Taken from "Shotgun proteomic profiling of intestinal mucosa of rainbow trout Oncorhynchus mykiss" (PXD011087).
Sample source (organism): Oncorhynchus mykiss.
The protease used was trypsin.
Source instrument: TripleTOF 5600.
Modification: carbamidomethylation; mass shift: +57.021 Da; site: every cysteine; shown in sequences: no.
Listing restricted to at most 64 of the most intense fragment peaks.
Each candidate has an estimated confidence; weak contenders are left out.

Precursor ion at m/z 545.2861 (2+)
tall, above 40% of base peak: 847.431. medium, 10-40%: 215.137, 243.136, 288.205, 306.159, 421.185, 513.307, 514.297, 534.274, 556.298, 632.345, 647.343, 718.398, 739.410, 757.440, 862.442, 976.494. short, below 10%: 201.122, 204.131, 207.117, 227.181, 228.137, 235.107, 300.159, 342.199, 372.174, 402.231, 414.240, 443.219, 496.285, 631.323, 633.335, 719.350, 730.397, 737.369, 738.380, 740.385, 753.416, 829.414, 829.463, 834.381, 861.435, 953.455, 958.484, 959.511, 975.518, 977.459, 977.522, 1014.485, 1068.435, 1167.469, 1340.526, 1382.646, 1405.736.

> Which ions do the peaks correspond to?
y2	306.159
y3	421.185
y4	534.274
y5	647.343
y6	718.398
y7	847.431
y8	976.494
b2	243.136
b3	372.174
b4	443.219
b5	556.298
y7-H2O	829.414
y8-H2O	958.484
a2	215.137

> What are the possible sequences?
LEEALLDMR 0.99

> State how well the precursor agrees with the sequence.
The computed m/z is 545.2841; the error is therefore +3.7 ppm.

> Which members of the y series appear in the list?
y2, y3, y4, y5, y6, y7 and y8.

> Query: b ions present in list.
b2, b3, b4 and b5.

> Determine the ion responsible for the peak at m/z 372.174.
Identity of m/z 372.174: b3 - the first 3 residues (LEE), charge 1+.